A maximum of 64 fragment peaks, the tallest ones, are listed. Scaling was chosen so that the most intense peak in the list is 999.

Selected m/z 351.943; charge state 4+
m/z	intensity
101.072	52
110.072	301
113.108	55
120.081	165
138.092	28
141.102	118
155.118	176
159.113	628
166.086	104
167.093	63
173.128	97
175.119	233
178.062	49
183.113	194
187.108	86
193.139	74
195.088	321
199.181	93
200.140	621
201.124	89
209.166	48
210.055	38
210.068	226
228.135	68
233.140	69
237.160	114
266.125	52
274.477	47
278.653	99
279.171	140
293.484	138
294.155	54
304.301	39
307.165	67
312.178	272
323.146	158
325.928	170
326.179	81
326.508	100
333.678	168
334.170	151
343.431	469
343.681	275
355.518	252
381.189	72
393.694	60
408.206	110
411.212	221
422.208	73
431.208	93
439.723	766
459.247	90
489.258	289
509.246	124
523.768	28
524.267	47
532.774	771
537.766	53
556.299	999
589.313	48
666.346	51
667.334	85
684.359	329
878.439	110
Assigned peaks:
mz,ion
175.119,y1 +R
312.178,y2 +H
459.247,y3 +F
556.299,y4 +P
278.653,y4^2+
684.359,y5 +Q
411.212,y6^2+ +H
274.477,y6^3+
878.439,y7 +G
439.723,y7^2+
293.484,y7^3+
489.258,y8^2+ +V
326.508,y8^3+
532.774,y9^2+ +S
355.518,y9^3+
589.313,y10^2+ +L
228.135,b2 +NL
667.334,y5-NH3
334.170,y5-NH3^2+
431.208,y7-NH3^2+
523.768,y9-H2O^2+
200.140,a2
159.113,int. SV-CO
167.093,int. GH-CO
173.128,int. LS-CO
183.113,int. LS-H2O
187.108,int. SV
195.088,int. GH
201.124,int. LS
266.125,int. HQ
294.155,int. VGH
323.146,int. GHQ
381.189,int. SVGH
101.072,immonium Q
110.072,immonium H
120.081,immonium F
Ranking:
1. NLLSVGHQPFHR (prob. 0.99)
Modifications: none
Monoisotopic mass: 1403.7422 Da
Explained intensity: 72%
Precursor neutral mass: 1403.743 Da
Stretches of unproven order: N1-L2

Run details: organism=Homo sapiens. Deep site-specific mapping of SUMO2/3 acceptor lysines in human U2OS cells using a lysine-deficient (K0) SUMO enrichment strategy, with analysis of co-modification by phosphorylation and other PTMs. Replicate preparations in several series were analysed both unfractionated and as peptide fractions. Recorded for this sample: strain: U2OS; material: cells; method: Q Exactive HF; fraction: F6. The enzyme used for digestion was trypsin. Fragment ions were generated by HCD.